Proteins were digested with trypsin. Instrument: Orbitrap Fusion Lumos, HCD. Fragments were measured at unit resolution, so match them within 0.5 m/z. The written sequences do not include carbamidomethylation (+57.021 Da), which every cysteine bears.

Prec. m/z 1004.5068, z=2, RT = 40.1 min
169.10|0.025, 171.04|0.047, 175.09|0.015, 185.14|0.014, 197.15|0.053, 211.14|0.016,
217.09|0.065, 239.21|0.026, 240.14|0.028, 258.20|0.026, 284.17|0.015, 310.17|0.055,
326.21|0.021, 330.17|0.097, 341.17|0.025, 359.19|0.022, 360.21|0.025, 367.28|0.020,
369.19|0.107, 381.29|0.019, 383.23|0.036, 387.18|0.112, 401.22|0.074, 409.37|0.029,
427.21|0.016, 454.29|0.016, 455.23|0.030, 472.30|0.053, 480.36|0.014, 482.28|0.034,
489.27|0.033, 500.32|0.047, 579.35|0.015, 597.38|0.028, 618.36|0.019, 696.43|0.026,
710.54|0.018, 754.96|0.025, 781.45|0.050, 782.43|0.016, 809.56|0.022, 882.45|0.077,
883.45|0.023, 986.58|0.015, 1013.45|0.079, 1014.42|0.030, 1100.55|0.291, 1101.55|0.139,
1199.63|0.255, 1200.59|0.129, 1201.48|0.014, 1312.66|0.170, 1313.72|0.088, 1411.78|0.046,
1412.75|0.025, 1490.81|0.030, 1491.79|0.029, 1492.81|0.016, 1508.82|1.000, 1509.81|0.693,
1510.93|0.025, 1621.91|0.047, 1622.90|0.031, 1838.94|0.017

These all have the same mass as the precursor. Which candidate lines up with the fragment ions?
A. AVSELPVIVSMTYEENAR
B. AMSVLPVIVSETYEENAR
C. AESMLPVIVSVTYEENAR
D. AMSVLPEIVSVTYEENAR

It's A: AVSELPVIVSMTYEENAR. Matched ions (b and y): 21 for A, 6 for B, 6 for C and 6 for D.

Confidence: 99%
Matched peaks: [(171.04, "b2"), (175.09, "y1"), (240.14, "b3-H2O"), (258.20, "b3"), (359.19, "a4"), (360.21, "y3"), (369.19, "b4-H2O"), (387.18, "b4"), (482.28, "b5-H2O"), (489.27, "y4"), (500.32, "b5"), (579.35, "b6-H2O"), (597.38, "b6"), (618.36, "y5"), (696.43, "b7"), (754.96, "y13++"), (781.45, "y6"), (782.43, "y6 M+1"), (809.56, "b8"), (882.45, "y7"), (883.45, "y7 M+1"), (1013.45, "y8"), (1014.42, "y8 M+1"), (1100.55, "y9"), (1101.55, "y9 M+1"), (1199.63, "y10"), (1200.59, "y10 M+1"), (1312.66, "y11"), (1313.72, "y11 M+1"), (1411.78, "y12"), (1412.75, "y12 M+1"), (1490.81, "y13-H2O"), (1508.82, "y13"), (1509.81, "y13 M+1"), (1621.91, "y14"), (1622.90, "y14 M+1")]